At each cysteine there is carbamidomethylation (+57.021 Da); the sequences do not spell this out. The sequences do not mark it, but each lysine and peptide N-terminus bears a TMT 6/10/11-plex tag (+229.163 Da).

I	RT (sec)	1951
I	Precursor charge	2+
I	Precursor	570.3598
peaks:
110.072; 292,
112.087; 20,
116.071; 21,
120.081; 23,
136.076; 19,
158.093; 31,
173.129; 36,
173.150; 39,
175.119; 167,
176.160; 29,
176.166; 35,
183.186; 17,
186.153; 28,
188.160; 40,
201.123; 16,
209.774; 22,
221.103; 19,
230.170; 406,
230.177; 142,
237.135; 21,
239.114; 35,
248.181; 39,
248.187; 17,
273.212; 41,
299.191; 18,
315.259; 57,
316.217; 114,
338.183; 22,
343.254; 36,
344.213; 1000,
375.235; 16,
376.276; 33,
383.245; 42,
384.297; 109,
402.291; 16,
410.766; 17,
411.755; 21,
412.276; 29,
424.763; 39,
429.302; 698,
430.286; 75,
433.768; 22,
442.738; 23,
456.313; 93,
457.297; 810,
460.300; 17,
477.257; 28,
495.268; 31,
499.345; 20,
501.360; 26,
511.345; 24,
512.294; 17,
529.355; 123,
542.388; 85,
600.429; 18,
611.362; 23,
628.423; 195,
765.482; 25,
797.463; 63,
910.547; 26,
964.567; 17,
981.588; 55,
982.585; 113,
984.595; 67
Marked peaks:
tag ion: 230.170
immonium H: 110.072
b4: 628.423
y1: 175.119
b3: 529.355
b2: 430.286
y7: 797.463
a1: 315.259
b5^2: 383.245
b6-H2O^2: 424.763
b1: 343.254
y1-NH3: 158.093
y4-NH3: 495.268
b2-H2O: 412.276
a3: 501.360
b5: 765.482
b3-H2O: 511.345
y5: 611.362
b6^2: 433.768
int VHT: 338.183
immonium R-NH3: 112.087
a4: 600.429
y4: 512.294
y3: 375.235
a2: 402.291
Top hit: LSVVHTVR, probability 99%
PTMs: only the fixed ones; Molecular formula: C48[13C]4H91N14[15N]O13; Theoretical neutral mass: 1138.7025 Da; Precursor error: +2.2 ppm; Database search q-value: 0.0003; Measured neutral mass: 1138.705 Da

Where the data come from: Sample: Homo sapiens. Experimental condition: run type: fraction series; material: cells; fraction: 8. The protease here was trypsin. Mass spectrometer Q Exactive HF, fragmentation HCD.